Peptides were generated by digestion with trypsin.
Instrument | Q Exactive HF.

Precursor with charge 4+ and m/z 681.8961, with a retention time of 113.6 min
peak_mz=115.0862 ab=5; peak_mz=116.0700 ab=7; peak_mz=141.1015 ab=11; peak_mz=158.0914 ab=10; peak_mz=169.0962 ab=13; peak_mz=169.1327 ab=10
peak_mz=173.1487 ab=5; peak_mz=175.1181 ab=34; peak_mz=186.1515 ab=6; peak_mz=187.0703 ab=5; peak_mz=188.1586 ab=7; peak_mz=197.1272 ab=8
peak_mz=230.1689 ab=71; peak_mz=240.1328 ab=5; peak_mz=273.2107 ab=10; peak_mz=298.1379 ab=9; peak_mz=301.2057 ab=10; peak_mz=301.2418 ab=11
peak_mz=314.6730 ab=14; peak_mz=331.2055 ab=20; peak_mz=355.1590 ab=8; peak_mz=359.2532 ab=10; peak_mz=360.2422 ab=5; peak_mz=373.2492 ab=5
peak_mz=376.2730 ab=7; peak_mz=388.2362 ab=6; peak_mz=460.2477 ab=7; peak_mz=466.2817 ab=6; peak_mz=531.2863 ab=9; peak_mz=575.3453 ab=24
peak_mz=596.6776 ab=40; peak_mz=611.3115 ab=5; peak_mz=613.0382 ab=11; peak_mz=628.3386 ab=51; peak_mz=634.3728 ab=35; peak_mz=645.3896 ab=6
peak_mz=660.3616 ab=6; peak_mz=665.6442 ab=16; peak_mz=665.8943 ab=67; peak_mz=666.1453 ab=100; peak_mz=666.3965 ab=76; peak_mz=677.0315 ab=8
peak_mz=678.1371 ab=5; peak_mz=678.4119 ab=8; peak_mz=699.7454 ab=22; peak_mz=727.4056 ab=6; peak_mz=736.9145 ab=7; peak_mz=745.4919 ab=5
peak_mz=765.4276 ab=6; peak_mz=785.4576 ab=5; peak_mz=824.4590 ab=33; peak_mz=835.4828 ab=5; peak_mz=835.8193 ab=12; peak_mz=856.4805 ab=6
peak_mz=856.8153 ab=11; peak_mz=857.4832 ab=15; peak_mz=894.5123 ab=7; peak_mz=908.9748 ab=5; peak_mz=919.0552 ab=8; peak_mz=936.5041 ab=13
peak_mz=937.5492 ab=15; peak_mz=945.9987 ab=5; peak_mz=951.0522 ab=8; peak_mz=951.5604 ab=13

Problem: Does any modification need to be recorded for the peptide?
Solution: Yes, the peptide bears a TMT 6/10/11-plex tag on the N-terminus, a TMT 6/10/11-plex tag on K3, oxidation on M5 and a TMT 6/10/11-plex tag on K6.

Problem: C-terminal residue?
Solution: R, that is, arginine.

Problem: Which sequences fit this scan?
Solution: [TMT6plex]-ASK[TMT6plex]PM[Oxidation]K[TMT6plex]PAASDLPVPAEGVR
How sure: 99%
Alternative assignments: n/a

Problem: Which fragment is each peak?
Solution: y1 = 175.1181; y3 = 331.2055; y4 = 460.2477; y5 = 531.2863; y6 = 628.3386; y6^2 = 314.6730; y7 = 727.4056; y8 = 824.4590; y9 = 937.5492; b1 = 301.2057; b2 = 388.2362; b3 = 745.4919; b3^2 = 373.2492; b11^2 = 894.5123; b11^3 = 596.6776; b12^2 = 951.0522; b12^3 = 634.3728; b14^3 = 699.7454; y1-NH3 = 158.0914; y6-NH3 = 611.3115; a1 = 273.2107; a2 = 360.2422; precursor-CH4SO^4 = 665.8943; int PAA = 240.1328; int PAE = 298.1379; int PAEG = 355.1590; cleaved tag = 230.1689; precursor-CH4SO^4+i = 666.1453; precursor-CH4SO^4+2i = 666.3965; b12^2+i = 951.5604

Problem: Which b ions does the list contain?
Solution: b1, b2, b3, b11, b12 and b14.

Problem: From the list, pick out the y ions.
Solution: y1, y3, y4, y5, y6, y7, y8 and y9.

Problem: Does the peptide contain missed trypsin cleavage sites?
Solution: Zero missed sites.